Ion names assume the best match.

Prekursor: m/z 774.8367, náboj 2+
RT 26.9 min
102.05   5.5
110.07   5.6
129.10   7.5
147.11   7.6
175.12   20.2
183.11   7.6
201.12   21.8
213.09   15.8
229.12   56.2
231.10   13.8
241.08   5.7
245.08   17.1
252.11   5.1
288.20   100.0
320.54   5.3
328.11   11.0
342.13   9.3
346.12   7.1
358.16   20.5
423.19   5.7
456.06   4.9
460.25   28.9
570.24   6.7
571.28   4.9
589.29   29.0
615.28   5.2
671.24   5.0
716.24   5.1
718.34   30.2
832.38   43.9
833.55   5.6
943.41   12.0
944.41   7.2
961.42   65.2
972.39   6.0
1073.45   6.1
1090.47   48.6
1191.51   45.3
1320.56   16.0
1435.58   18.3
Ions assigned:
102.05	immonium E
175.12	y(1)
201.12	a(2)
213.09	internal ET-H2O
229.12	b(2)
231.10	internal ET
245.08	internal DE
288.20	y(2)
328.11	internal DET-H2O
346.12	internal DET
358.16	b(3)
460.25	y(4)
570.24	b(5)-H2O
571.28	y(5)-H2O
589.29	y(5)
718.34	y(6)
832.38	y(7)
943.41	y(8)-H2O
961.42	y(8)
1090.47	y(9)
1191.51	y(10)
1320.56	y(11)
1435.58	y(12)
Putative IDs:
* LDETEENEEGDIR	99%
PTMs: none
Chemical formula: C61H97N17O30
Calculated monoisotopic mass: 1547.6587 Da
Intensity explained: 86%
Bond coverage: 11 of 12
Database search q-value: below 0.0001
Order not shown by the fragments: G10-D11

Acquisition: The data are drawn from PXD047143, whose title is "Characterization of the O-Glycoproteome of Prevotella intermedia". The specimen is from Prevotella intermedia ATCC 25611 = DSM 20706. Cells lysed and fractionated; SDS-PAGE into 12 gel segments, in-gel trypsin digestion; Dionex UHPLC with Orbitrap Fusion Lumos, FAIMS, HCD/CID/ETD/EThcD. The sample: strain: ATCC 25611. The enzyme used for digestion was trypsin. Spectrometer: Orbitrap Fusion Lumos.